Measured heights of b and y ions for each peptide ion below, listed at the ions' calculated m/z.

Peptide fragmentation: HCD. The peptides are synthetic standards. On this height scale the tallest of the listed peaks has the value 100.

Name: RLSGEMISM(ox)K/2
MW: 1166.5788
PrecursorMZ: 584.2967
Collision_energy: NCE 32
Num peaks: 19
147.113 51 y1
270.192 2 b2
294.148 31 y2
337.668 3 b6++
357.224 2 b3
381.180 45 y3
394.210 5 b7++
414.246 2 b4
437.726 12 b8++
494.264 7 y4
511.244 3 b9++
543.289 99 b5
625.305 5 y5
674.329 89 b6
787.413 100 b7
874.445 69 b8
898.401 2 y8
1011.485 2 y9
1021.481 18 b9

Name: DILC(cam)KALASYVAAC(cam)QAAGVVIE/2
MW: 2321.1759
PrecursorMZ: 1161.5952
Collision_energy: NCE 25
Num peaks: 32
261.145 30 y2
342.202 6 b3
360.213 22 y3
459.281 5 y4
516.303 18 y5
587.340 20 y6
630.328 9 b5
658.377 15 y7
688.866 5 b13++
701.365 25 b6
768.881 4 b14++
786.436 24 y8
814.449 57 b7
832.910 11 b15++
868.429 52 b16++
885.486 69 b8
903.948 30 b17++
932.458 68 b18++
946.466 51 y9
972.518 26 b9
981.992 100 b19++
1017.503 30 y10
1031.527 78 b20++
1047.540 6 y20++
1088.069 36 b21++
1088.541 45 y11
1135.582 27 b10
1187.609 12 y12
1234.650 71 b11
1305.687 28 b12
1376.724 24 b13
1437.704 4 y14

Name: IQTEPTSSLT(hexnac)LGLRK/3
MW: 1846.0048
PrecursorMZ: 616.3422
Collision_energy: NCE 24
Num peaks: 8
242.150 37 b2
343.198 4 b3
472.240 5 b4
473.319 2 y4
688.393 25 y11++
752.914 7 y12++
803.438 100 y13++
867.468 9 y14++

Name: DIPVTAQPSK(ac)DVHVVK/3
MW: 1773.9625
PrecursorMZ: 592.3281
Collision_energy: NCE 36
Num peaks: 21
147.113 19 y1
173.128 4 y3++
229.118 10 b2
246.181 18 y2
291.192 1 y5++
326.171 1 b3
345.250 11 y3
433.758 1 y7++
477.274 5 y8++
482.309 23 y4
525.801 44 y9++
581.377 9 y5
675.872 1 y12++
696.404 23 y6
773.933 4 y14++
866.509 17 y7
953.541 15 y8
1050.594 100 y9
1178.653 3 y10
1249.690 6 y11
1350.738 8 y12

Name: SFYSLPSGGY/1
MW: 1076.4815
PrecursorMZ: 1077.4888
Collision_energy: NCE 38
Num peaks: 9
182.081 38 y1
235.108 100 b2
239.103 49 y2
296.124 18 y3
383.156 34 y4
398.171 24 b3
480.209 76 y5
485.203 7 b4
593.293 3 y6

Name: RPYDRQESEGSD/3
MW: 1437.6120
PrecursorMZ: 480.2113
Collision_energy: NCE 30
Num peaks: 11
134.045 68 y1
221.077 22 y2
278.098 4 y3
344.680 3 b5++
408.709 4 b6++
473.230 23 b7++
516.747 19 b8++
532.251 7 b4
581.268 71 b9++
609.779 100 b10++
653.295 89 b11++

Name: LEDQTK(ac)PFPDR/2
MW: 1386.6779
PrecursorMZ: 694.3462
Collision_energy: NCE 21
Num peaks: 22
175.119 3 y1
243.134 15 b2
290.146 1 y2
358.161 4 b3
387.199 28 y3
451.740 1 y7++
486.219 7 b4
515.769 3 y8++
534.267 4 y4
573.283 17 y9++
587.267 7 b5
631.320 100 y5
637.804 4 y10++
757.373 32 b6
801.425 17 y6
854.425 1 b7
902.473 15 y7
1001.494 10 b8
1030.532 4 y8
1145.559 16 y9
1213.573 2 b10
1274.601 1 y10

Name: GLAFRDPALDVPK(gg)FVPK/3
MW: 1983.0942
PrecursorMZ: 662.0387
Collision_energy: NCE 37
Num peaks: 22
147.113 9 y1
171.113 12 b2
242.150 5 b3
244.166 37 y2
343.234 3 y3
414.722 1 b8++
415.250 19 y6++
464.784 1 y7++
471.264 1 b9++
490.302 4 y4
545.319 5 b5
660.346 25 b6
732.440 4 y5
757.399 4 b7
828.436 40 b8
829.493 45 y6
907.502 2 y15++
928.561 4 y7
941.520 6 b9
1043.588 4 y8
1056.547 100 b10
1155.616 8 b11

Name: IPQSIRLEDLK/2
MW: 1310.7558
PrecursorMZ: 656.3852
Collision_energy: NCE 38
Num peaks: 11
147.113 100 y1
211.144 24 b2
260.197 78 y2
375.224 6 y3
526.790 5 b9++
551.317 4 y9++
599.843 29 y10++
973.568 51 y8
1052.573 64 b9
1101.626 39 y9
1198.679 22 y10

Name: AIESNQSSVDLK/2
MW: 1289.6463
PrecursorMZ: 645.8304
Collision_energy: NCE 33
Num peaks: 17
147.113 34 y1
185.128 100 b2
260.197 43 y2
314.171 16 b3
375.224 50 y3
401.203 6 b4
445.733 2 y8++
474.292 17 y4
515.246 3 b5
553.770 2 y10++
561.324 37 y5
643.305 3 b6
648.356 61 y6
776.415 16 y7
890.458 25 y8
977.490 73 y9
1106.532 75 y10

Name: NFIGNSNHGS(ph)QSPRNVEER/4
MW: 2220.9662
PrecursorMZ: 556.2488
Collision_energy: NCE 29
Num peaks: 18
175.119 8 y1
262.119 26 b2
304.162 15 y2
375.203 12 b3
450.238 11 y7++
492.551 3 y12+++
493.754 4 y8++
557.784 10 y9++
559.576 6 y14+++
597.590 7 y15+++
616.598 100 y16+++
641.283 2 y10++
654.292 70 y17+++
669.794 4 y11++
703.315 6 y18+++
738.323 5 y12++
795.344 3 y13++
838.860 4 y14++

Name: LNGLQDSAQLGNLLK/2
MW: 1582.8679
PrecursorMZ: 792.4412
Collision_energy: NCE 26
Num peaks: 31
147.113 18 y1
228.134 32 b2
260.197 20 y2
285.156 84 b3
373.281 12 y3
398.240 24 b4
487.324 10 y4
526.298 12 b5
544.345 57 y5
593.825 16 y11++
641.325 10 b6
650.367 7 y12++
657.429 38 y6
678.878 11 y13++
728.357 3 b7
735.899 14 y14++
785.488 30 y7
799.394 7 b8
856.525 35 y8
927.453 9 b9
943.557 53 y9
1040.537 12 b10
1058.584 100 y10
1097.559 3 b11
1186.643 94 y11
1211.601 5 b12
1299.727 10 y12
1324.686 5 b13
1356.748 32 y13
1437.770 3 b14
1470.791 2 y14

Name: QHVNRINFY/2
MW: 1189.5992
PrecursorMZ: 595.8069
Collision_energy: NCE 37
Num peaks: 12
182.081 29 y1
266.125 11 b2
329.150 8 y2
365.193 5 b3
505.270 6 b8++
531.778 4 y8++
635.337 4 b5
712.378 6 y5
748.421 4 b6
826.421 52 y6
925.489 100 y7
1062.548 6 y8

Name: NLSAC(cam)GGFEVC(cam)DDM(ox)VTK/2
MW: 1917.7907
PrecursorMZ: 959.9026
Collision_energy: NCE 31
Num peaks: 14
228.134 100 b2
248.160 9 y2
315.166 29 b3
386.203 11 b4
494.264 10 y4
609.291 22 y5
724.318 9 y6
884.349 90 y7
983.417 49 y8
1112.460 30 y9
1259.528 11 y10
1316.550 13 y11
1373.571 56 y12
1533.602 27 y13